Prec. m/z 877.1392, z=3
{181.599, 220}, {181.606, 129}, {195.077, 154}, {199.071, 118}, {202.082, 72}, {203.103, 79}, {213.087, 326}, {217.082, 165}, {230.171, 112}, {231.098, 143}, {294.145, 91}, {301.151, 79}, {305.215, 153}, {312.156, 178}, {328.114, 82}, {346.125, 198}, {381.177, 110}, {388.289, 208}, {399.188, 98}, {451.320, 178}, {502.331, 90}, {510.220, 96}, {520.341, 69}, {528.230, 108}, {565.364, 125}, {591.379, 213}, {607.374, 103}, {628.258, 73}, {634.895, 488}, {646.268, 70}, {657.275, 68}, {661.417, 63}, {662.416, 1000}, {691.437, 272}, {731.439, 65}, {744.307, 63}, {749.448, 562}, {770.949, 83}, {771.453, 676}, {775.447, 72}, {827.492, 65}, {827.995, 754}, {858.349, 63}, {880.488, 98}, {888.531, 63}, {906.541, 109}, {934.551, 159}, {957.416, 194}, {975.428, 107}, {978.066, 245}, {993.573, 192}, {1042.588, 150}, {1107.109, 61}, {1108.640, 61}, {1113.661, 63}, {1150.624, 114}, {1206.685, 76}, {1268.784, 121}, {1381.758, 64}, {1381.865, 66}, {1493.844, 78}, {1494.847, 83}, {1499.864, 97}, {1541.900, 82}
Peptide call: ETVSEESNVLC(+57.02)LSK(+304.21)SPNK(+304.21) [very strong, 99%]
Mods: carbamidomethylation on C11, a TMTpro tag on K14 and a TMTpro tag on K18
Monoisotopic mass: 2628.3926 Da
Precursor error: +1.2 ppm
Matched intensity: 76%
Bonds covered: 15 of 17
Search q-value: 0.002
Protein's organism: Mus musculus
Observed mass: 2628.396 Da
Assignments:
199.071 int. SE-H2O
202.082 int. SN
203.103 a2
213.087 b2-H2O
217.082 int. SE
231.098 b2
301.151 int. SNV
305.215 cleaved tag
312.156 b3-H2O
328.114 int. SEE-H2O
346.125 int. SEE
399.188 b4-H2O
451.320 y1
502.331 int. SK(+304.21)-H2O
520.341 int. SK(+304.21)
528.230 b5-H2O
565.364 y2
591.379 y5 2+
607.374 int. SK(+304.21)S
634.895 y6 2+
657.275 b6-H2O
662.416 y3
691.437 y7 2+
731.439 y4-H2O
744.307 b7-H2O
749.448 y4
771.453 y8 2+
827.995 y9 2+
858.349 b8-H2O
934.551 y11 2+
957.416 b9-H2O
975.428 b9
978.066 y12 2+
1042.588 y13 2+
1107.109 y14 2+
1150.624 y15 2+
1268.784 y6
1381.865 y7
1541.900 y8

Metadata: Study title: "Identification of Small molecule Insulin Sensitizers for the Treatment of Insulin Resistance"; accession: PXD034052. Origin (species): Mus musculus. Sample conditions: multiplex: pooled TMTpro-16plex channels of mixed experimental conditions. Digest: trypsin. How were the spectra acquired? On Orbitrap Eclipse, using HCD.